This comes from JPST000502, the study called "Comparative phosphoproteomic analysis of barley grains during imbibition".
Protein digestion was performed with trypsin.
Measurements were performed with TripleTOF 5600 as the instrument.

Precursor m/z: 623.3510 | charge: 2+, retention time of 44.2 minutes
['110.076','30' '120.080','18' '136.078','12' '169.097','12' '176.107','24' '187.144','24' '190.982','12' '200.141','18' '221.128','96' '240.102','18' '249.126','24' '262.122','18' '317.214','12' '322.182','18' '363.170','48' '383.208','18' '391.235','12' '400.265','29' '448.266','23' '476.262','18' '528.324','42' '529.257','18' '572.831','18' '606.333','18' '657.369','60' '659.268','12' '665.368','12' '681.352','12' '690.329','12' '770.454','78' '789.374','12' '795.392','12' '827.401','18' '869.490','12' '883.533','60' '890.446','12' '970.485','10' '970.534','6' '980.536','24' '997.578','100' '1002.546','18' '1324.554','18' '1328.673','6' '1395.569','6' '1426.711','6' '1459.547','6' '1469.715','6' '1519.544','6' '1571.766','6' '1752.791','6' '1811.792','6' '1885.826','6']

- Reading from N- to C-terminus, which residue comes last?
  K, that is, lysine.

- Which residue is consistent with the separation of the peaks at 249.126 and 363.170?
  With a residue mass of 114.043, asparagine (N) matches the gap of 114.044.

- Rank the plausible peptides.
  TFNLLEQRPK
How sure: 99%

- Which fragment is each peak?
  120.080 [F immonium] | 221.128 [a2] | 249.126 [b2] | 363.170 [b3] | 400.265 [y3] | 528.324 [y4] | 572.831 [y9^2] | 657.369 [y5] | 770.454 [y6] | 883.533 [y7] | 980.536 [y8-NH3] | 997.578 [y8] | 1002.546 [b8]

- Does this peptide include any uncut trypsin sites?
  None were missed.